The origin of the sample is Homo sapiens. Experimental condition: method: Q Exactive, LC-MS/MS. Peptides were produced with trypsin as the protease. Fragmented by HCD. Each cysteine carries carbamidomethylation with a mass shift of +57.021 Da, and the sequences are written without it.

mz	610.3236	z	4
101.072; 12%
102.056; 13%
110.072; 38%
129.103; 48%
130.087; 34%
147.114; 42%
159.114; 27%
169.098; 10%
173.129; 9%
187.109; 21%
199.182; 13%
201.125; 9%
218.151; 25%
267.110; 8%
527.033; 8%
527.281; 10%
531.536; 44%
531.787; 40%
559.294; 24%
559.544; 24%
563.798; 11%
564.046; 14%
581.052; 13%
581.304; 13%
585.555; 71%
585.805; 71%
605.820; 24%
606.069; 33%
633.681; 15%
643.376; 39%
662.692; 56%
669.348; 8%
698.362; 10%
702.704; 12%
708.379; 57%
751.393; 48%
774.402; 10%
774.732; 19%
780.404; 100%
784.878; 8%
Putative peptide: VSEHSGGRDLDSLHRFVLSQAK, 0.90
PTMs: none
Elemental formula: C104H168N34O34
Species: Homo sapiens
Observed mass: 2437.265 Da
Stretches of unproven order: G6-D11, S12-L18
Fragment annotation: 780.404 -> y21³⁺, 585.805 -> y21⁴⁺+i, 585.555 -> y21⁴⁺, 708.379 -> y19³⁺, 662.692 -> y18³⁺, 751.393 -> y20³⁺, 129.103 -> y1-H2O, 531.536 -> y19⁴⁺, 147.114 -> y1, 531.787 -> y19⁴⁺+i, 643.376 -> y11²⁺, 110.072 -> imm(H), 130.087 -> y1-NH3, 606.069 -> precursor-NH3⁴⁺, 159.114 -> a2, 218.151 -> y2, 605.820 -> precursor-H2O⁴⁺, 187.109 -> b2, 633.681 -> y17³⁺, 564.046 -> y20⁴⁺+i, 102.056 -> imm(E), 101.072 -> imm(Q), 563.798 -> y20⁴⁺, 169.098 -> b2-H2O, 698.362 -> b19³⁺, 201.125 -> y2-NH3, 267.110 -> internal-EH, 669.348 -> b18³⁺